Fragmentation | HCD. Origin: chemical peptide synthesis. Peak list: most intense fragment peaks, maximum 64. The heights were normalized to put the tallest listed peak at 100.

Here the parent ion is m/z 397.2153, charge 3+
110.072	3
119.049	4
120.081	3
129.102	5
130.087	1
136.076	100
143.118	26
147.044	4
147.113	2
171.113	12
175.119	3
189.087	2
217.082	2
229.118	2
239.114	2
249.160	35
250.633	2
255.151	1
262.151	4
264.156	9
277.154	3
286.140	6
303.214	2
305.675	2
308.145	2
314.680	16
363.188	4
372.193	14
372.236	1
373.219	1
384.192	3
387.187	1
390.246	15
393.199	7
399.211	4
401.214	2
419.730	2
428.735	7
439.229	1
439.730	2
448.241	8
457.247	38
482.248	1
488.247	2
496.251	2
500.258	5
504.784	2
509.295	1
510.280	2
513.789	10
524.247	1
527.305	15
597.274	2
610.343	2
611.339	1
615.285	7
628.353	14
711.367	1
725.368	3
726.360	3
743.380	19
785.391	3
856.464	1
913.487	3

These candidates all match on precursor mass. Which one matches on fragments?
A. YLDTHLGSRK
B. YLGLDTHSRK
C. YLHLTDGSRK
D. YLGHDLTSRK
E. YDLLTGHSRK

B (YLGLDTHSRK).

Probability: 0.99
Fragment annotation: 147.113 -> y1 +K; 303.214 -> y2 +R; 390.246 -> y3 +S; 527.305 -> y4 +H; 264.156 -> y4++; 628.353 -> y5 +T; 314.680 -> y5++; 743.380 -> y6 +D; 372.193 -> y6++; 856.464 -> y7 +L; 428.735 -> y7++; 913.487 -> y8 +G; 457.247 -> y8++; 513.789 -> y9++ +L; 277.154 -> b2 +YL; 129.102 -> y1-H2O; 130.087 -> y1-NH3; 372.236 -> y3-H2O; 373.219 -> y3-NH3; 509.295 -> y4-H2O; 510.280 -> y4-NH3; 255.151 -> y4-H2O++; 610.343 -> y5-H2O; 305.675 -> y5-H2O++; 725.368 -> y6-H2O; 726.360 -> y6-NH3; 363.188 -> y6-H2O++; 419.730 -> y7-H2O++; 448.241 -> y8-H2O++; 504.784 -> y9-H2O++; 249.160 -> a2; 143.118 -> int LG-CO; 171.113 -> int LG; 189.087 -> int DT-CO; 217.082 -> int DT; 229.118 -> int LD; 239.114 -> int TH; 286.140 -> int GLD; 387.187 -> int GLDT; 482.248 -> int THSR; 110.072 -> imm. H; 136.076 -> imm. Y